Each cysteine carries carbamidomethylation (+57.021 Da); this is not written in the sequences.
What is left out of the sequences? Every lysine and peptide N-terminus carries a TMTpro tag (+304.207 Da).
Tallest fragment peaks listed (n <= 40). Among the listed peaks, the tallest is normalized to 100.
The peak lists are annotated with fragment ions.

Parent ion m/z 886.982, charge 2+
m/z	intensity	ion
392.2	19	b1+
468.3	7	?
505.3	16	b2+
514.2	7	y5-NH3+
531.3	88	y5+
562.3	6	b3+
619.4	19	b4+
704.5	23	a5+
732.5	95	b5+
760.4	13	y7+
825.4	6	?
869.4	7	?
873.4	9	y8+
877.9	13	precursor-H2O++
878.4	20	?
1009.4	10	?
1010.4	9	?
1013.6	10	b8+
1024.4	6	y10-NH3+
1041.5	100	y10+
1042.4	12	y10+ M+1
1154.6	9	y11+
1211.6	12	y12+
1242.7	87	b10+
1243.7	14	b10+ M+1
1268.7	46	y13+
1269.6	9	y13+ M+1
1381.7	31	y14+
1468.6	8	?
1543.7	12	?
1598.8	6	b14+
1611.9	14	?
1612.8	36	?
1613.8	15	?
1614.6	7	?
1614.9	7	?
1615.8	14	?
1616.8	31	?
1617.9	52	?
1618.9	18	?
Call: SIGGLPALNDGNNAR
Estimated confidence: secure, 99%
Modifications: only the fixed ones
Molecular formula: C68[13C]7H126N22[15N]2O25
Monoisotopic mass: 1771.9501 Da
Share of listed intensity explained: 70%
Source protein: Outer membrane stress sensor protease DegS (KY5_2774, A0A291Q840)
Precursor neutral mass: 1771.949 Da
Order not fixed by the main ion series: P6-A7, N9-D10, G11-A14

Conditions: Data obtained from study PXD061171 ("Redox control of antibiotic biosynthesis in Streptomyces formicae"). The biological material was derived from Streptomyces formicae. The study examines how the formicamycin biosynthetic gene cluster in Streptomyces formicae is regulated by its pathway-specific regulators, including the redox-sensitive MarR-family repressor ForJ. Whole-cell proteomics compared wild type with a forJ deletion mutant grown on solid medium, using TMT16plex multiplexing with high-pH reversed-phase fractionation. Conditions of this sample: material: whole-cell biomass; medium: SFM agar; time: 5 days growth. Digestion: trypsin. Spectra from Orbitrap Eclipse, fragmentation method CID. Expect fragment mass errors of up to 0.5 m/z.